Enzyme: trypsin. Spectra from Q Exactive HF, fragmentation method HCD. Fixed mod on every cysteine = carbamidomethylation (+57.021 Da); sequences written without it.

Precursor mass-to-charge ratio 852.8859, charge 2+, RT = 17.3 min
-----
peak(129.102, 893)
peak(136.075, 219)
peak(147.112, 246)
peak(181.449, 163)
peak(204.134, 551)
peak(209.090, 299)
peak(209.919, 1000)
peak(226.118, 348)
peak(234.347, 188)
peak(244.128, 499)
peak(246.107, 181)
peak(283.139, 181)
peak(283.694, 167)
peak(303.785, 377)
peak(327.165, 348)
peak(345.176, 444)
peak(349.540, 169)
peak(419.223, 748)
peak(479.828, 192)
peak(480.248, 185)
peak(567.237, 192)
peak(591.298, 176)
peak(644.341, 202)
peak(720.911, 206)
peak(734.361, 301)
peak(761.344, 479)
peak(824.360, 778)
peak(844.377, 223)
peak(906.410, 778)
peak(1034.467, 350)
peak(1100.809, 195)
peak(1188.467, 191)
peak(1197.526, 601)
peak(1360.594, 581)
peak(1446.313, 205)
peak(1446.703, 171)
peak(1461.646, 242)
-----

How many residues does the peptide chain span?
15 amino acid residues.

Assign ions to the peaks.
129.102 is y1-H2O; 136.075 is imm. Y; 147.112 is y1; 204.134 is y2; 226.118 is b2-H2O; 244.128 is b2; 327.165 is b3-H2O; 345.176 is b3; 419.223 is y4; 734.361 is y7; 844.377 is p-NH3^2; 906.410 is y9; 1034.467 is y10; 1197.526 is y11; 1360.594 is y12; 1461.646 is y13

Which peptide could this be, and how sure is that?
DKTYYQGDSEVSQGK - 0.99